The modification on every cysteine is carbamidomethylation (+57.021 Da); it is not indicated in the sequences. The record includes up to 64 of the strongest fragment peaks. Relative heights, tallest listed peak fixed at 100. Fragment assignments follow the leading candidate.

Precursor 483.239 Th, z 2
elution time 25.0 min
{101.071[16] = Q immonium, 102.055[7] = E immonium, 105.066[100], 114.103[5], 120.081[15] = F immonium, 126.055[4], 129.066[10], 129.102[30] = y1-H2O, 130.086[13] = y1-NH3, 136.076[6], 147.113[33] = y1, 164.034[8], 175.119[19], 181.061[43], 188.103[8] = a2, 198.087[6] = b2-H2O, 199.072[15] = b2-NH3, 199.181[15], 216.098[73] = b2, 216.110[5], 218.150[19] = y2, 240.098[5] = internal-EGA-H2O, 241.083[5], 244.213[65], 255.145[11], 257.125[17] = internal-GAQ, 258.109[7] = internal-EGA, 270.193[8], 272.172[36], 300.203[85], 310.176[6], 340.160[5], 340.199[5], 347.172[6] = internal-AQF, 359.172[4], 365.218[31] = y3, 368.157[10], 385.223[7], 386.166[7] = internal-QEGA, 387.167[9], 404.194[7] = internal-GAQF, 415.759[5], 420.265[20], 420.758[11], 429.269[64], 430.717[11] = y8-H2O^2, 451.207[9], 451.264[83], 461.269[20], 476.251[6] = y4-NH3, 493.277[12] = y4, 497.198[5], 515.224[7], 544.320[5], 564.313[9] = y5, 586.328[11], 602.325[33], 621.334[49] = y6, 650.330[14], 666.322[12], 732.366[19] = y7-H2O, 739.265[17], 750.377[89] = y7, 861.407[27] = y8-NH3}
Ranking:
1. SQEGAQFAK	almost certain
Modified residues: none | Bond coverage: 7 of 8 | Protein match: Eukaryotic peptide chain release factor subunit 1, putative (EHI_152750, C4LSV8) | Location: 405-413 | Measured neutral mass: 964.463 Da

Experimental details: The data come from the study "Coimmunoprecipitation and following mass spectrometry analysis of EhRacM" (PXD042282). This sample is of Entamoeba histolytica HM-1:IMSS origin. Recorded for this sample: strain: HM-1:IMSS; material: trophozoites; genotype: empty vector (pEhEx-HA mock); treatment: DSP crosslinking; medium: BIS medium; extract: anti-HA co-immunoprecipitation eluate. Peptides were generated by digestion with trypsin. Spectrometer: Orbitrap Fusion Lumos.